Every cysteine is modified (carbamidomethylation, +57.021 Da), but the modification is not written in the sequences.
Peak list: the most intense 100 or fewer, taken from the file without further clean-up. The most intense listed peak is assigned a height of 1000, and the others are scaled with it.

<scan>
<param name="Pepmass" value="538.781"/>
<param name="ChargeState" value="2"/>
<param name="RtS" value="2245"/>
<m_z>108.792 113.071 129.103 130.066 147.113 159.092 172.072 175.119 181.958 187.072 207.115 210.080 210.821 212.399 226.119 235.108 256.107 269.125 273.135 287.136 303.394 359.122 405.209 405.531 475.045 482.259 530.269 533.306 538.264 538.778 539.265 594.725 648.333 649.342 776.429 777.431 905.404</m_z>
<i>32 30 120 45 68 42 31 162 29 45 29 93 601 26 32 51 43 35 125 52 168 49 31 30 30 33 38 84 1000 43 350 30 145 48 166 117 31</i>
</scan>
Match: NWKDKTER
Chance of being right: 0.99
Mods: none
Formula: C46H73N15O15
Theoretical neutral mass: 1075.5411 Da
Bond coverage: 5 of 7
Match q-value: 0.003
Stretches of unproven order: N1-W2, T6-E7
What each peak is: 175.119 (y1) | 405.209 (y3) | 533.306 (y4) | 648.333 (y5) | 776.429 (y6) | 287.136 (y2-NH3) | 273.135 (a2) | 530.269 (parent-NH3^2+) | 538.778 (parent^2+) | 159.092 (imm. W) | 649.342 (y5 iso1) | 777.431 (y6 iso1)

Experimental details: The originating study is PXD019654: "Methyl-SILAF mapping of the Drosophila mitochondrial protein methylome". Organism of origin: Drosophila melanogaster. Protein digestion was performed with trypsin. Which fragmentation method? HCD.